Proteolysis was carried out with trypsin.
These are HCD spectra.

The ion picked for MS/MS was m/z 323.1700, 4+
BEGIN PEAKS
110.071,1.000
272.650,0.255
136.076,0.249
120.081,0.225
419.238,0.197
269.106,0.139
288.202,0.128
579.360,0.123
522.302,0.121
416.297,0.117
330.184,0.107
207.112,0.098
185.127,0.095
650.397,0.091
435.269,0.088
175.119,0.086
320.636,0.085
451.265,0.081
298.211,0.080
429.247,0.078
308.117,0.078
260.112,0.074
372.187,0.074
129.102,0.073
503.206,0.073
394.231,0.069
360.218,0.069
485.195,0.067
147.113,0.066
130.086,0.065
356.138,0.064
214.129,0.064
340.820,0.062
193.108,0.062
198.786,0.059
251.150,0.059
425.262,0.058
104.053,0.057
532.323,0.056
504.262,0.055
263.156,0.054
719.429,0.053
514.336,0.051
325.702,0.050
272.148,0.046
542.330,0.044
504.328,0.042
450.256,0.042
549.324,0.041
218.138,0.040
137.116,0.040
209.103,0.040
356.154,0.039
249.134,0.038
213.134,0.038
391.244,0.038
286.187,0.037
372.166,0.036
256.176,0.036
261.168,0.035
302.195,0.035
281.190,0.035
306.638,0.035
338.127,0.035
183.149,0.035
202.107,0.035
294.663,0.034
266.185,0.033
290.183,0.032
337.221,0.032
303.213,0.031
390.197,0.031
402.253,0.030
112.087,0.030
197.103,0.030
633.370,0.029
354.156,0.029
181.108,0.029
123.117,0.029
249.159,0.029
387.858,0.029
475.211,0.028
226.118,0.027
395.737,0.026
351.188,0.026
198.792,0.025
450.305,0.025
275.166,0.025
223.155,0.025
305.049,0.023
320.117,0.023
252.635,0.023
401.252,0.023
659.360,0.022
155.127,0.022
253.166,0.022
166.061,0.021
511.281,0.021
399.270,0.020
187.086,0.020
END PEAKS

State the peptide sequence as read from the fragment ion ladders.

A precursor at m/z 323.1700 with charge 4+ means a neutral mass of 1288.651 Da.

The y ladder begins at 19.018 (water plus a proton) and is read from the C-terminus:
y1 147.113: +128.095 = K
y2 303.213: +156.100 = R
y3 416.297: +113.084 = L/I
y4 579.360: +163.063 = Y
y5 650.397: +71.037 = A
Subtract the last y ion from the whole peptide (MH+): 639.26 = a gap that this step does not resolve

The b ladder begins at 1.007 (a proton) and is read from the N-terminus:
b2 269.106: +268.099 = a gap (could be H + M, in either order)
b3 356.138: +87.032 = S
b4 503.206: +147.068 = F

The complement of y 650.397 lies 137.06 from b 503.206: H

These singly charged ions give only part of the sequence: [gap 268.099]SFHAYLRK. L = Leu or Ile.

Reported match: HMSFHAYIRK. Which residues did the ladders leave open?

268.099: HM, 268.099 by calculation
Its calculated mass is 1288.650 Da, and the precursor gives 1288.651.

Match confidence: high
Fragment assignments:
* 104.05 = Imm-M
* 110.07 = Imm-H
* 112.09 = Imm-R-17
* 120.08 = Imm-F
* 129.10 = y1-18
* 130.09 = y1-17
* 136.08 = Imm-Y
* 147.11 = y1
* 181.11 = internal HA-28
* 209.10 = internal HA
* 263.16 = y6(3+)
* 269.11 = b2
* 286.19 = y2-17
* 290.18 = y4(2+)
* 303.21 = y2
* 320.64 = b5(2+)
* 325.70 = y5(2+)
* 338.13 = b3-18
* 354.16 = internal SFH-18
* 356.14 = b3
* 356.15 = b6(2+)
* 372.17 = internal SFH
* 394.23 = y6(2+)
* 399.27 = y3-17
* 416.30 = y3
* 475.21 = a4
* 485.20 = b4-18
* 503.21 = b4
* 511.28 = y8(2+)
* 579.36 = y4
* 633.37 = y5-17
* 650.40 = y5